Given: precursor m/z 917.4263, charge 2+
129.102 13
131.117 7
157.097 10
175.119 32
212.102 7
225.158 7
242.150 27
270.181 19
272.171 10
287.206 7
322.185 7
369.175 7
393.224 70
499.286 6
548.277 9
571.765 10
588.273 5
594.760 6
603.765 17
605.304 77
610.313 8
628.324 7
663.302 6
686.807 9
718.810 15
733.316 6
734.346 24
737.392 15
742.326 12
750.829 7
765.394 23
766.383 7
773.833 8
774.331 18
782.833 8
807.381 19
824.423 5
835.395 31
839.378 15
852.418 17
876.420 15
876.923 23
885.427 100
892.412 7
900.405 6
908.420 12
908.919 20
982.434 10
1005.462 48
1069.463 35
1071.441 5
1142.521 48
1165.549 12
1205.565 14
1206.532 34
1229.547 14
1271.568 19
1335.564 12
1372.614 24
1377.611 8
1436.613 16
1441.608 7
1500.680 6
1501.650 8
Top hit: GVLQTEHSM[+15.9949]TEPDAFR, 99%
Chemical formula: C77H120N22O28S
Error: +0.9 ppm
Matched intensity: 83%
Bond coverage: 13 of 15
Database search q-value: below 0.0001
Protein match: Transcriptional regulatory protein PdtaR (FRAAL4619, Q0RGX5)
Position in protein: 155-170
Taxon: Frankia alni
Measured neutral mass: 1832.838 Da
Order not fixed by the main ion series: G1-V2, P12-D13
Peak labels:
129.102 13 a2
131.117 7 none
157.097 10 b2
175.119 32 y1
212.102 7 none
225.158 7 none
242.150 27 int. LQ
270.181 19 b3
272.171 10 none
287.206 7 none
322.185 7 y2
369.175 7 none
393.224 70 y3
499.286 6 b5
548.277 9 none
571.765 10 y10-CH4SO++
588.273 5 y5-NH3
594.760 6 y10-H2O++
603.765 17 y10++
605.304 77 y5
610.313 8 b6-H2O
628.324 7 b6
663.302 6 none
686.807 9 y12-CH4SO++
718.810 15 y12++
733.316 6 none
734.346 24 y6
737.392 15 a7
742.326 12 none
750.829 7 none
765.394 23 b7
766.383 7 none
773.833 8 y13-H2O++
774.331 18 y13-NH3++
782.833 8 y13++
807.381 19 y14-CH4SO++
824.423 5 a8
835.395 31 y7
839.378 15 y14++
852.418 17 b8
876.420 15 none
876.923 23 none
885.427 100 precursor-CH4SO++
892.412 7 none
900.405 6 none
908.420 12 precursor-H2O++
908.919 20 precursor-NH3++
982.434 10 y8
1005.462 48 y9-CH4SO
1069.463 35 y9
1071.441 5 none
1142.521 48 y10-CH4SO
1165.549 12 b11-CH4SO
1205.565 14 none
1206.532 34 y10
1229.547 14 b11
1271.568 19 y11-CH4SO
1335.564 12 y11
1372.614 24 y12-CH4SO
1377.611 8 none
1436.613 16 y12
1441.608 7 none
1500.680 6 y13-CH4SO
1501.650 8 none

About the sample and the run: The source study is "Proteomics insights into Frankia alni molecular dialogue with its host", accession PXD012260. Species sampled: Frankia alni ACN14a. The sample: strain: ACN14a. The peptides come from proteins digested with trypsin. Analysis was carried out on Q Exactive.